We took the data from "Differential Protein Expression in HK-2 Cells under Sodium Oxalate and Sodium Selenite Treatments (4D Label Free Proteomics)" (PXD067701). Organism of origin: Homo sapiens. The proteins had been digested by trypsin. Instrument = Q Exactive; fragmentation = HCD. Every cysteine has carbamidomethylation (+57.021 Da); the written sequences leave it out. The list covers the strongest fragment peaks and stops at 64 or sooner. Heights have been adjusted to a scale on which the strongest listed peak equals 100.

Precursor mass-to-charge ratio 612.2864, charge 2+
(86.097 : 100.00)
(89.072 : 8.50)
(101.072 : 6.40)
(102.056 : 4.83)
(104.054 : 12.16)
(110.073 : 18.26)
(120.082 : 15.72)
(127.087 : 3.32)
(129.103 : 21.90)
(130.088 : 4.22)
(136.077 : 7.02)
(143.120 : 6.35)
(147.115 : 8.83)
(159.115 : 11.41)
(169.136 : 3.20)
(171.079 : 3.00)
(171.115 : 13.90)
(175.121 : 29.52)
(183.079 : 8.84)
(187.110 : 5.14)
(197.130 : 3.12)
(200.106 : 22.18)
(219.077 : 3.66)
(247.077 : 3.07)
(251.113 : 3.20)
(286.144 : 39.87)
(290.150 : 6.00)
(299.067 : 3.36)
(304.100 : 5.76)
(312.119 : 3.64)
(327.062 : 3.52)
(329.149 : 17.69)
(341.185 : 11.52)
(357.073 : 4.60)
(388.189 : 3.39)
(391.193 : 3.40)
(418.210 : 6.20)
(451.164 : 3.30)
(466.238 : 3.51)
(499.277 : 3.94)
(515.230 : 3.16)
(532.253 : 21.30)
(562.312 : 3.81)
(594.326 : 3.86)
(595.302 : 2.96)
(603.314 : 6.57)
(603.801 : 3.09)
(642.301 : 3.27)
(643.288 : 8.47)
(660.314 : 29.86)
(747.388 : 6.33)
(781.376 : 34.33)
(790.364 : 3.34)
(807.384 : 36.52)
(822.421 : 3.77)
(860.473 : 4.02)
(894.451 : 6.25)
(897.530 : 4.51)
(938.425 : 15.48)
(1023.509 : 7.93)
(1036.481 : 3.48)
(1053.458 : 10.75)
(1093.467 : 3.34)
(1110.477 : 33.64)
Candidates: {"IGDMFQNQDR": "very strong"}
Mods: none
Chemical formula: C50H78N16O18S
Calculated monoisotopic mass: 1222.5401 Da
Backbone bonds with an ion: 9 of 9
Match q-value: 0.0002
Source protein: Peptidyl-prolyl cis-trans isomerase FKBP10 (FKBP10, Q96AY3)
Protein's organism: Homo sapiens
Observed mass: 1222.558 Da
Specificity: one end was not made by the enzyme
Residues whose order the peaks leave open: none
Peak labels: immonium L/I at 86.097, b3 at 286.144, y6 at 807.384, y9 at 1110.477, y5 at 660.314, y1 at 175.121, y4 at 532.253, immonium F at 120.082, y7 at 938.425, b2 at 171.115, immonium M at 104.054, y8 at 1053.458, y5-NH3 at 643.288, immonium Q at 101.072, a2 at 143.120, y3 at 418.210, y2 at 290.150, GDM internal at 304.100, y6-NH3 at 790.364, y5-H2O at 642.301, y4-NH3 at 515.230, DM internal at 247.077